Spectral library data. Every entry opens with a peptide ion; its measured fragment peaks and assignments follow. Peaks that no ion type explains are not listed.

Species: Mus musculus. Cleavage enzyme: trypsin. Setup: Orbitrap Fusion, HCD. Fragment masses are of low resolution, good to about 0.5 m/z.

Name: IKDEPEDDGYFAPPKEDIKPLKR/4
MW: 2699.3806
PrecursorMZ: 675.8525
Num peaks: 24
120.2 42 imm(F)
136.1 202 imm(Y)
175.1 106 y1
242.2 64 b2
257.3 54 y4++
377.9 141 y6++
441.2 193 y11+++
486.3 34 b4
513.5 259 y4
514.4 78 y4 M+1
612.6 121 y10++
661.1 999 y11++
696.7 246 y12++
739.5 406 b13++
770.2 232 y13++
937.5 35 y16++
974.1 79 b17++
999.5 78 b9
1000.5 46 b9 M+1
1108.3 76 y19++
1162.5 105 b10
1163.5 69 b10 M+1
1223.8 47 y10
1224.8 28 y10 M+1
Confidence in the match: firm, 99%

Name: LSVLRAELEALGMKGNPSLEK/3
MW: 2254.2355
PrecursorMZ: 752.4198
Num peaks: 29
129.1 999 y1-H2O
147.1 570 y1
201.2 250 b2
276.2 395 y2
389.3 164 y3
436.7 153 y8++
506.5 316 b9++
542.2 253 b10++
573.3 371 y5
587.6 269 y11++
623.0 410 y12++
744.4 671 y7
746.5 518 p-H2O+++
842.2 505 b16++
872.5 358 y8
882.5 318 b8
922.5 280 y17++
990.7 257 b19++
1011.6 599 b9
1055.3 547 b20++
1060.6 403 y10
1082.7 756 b10
1083.6 354 b10 M+1
1173.6 141 y11
1195.7 302 b11
1196.7 236 b11 M+1
1252.8 237 b12
1383.8 236 b13
1384.8 172 b13 M+1
Confidence in the match: firm, 99%